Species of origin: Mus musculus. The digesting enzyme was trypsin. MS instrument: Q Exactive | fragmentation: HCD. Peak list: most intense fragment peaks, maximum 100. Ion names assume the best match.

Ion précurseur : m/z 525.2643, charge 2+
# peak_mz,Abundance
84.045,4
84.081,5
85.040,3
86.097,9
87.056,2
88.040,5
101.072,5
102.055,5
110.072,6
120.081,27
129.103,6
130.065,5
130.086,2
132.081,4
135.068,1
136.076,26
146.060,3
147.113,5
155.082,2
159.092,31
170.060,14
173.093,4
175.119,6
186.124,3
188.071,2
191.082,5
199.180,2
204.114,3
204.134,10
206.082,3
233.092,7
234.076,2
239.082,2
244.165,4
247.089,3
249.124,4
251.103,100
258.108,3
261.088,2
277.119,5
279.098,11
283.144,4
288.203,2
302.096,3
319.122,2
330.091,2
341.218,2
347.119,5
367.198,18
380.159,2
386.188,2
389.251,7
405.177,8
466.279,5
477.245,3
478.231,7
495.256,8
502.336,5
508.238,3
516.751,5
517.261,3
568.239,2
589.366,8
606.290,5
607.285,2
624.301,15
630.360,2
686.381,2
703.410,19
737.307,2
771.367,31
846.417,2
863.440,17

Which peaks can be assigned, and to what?
175.12  y1
288.20  y2
389.25  y3
502.34  y4
589.37  y5
703.41  y6
863.44  y7
347.12  b2
686.38  y6-17
846.42  y7-17
319.12  a2
516.75  p-17^2+
86.10  imm L/I
87.06  imm N
159.09  imm W

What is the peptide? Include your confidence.
WC(cam)NSLTIR 99%
Another precursor seems to contribute: DYFEQYGK (2+, m/z 525.23): y1 147.11, y2 204.13, b2 279.10, y3 367.20, y4 495.26, y5 624.30, y6 771.37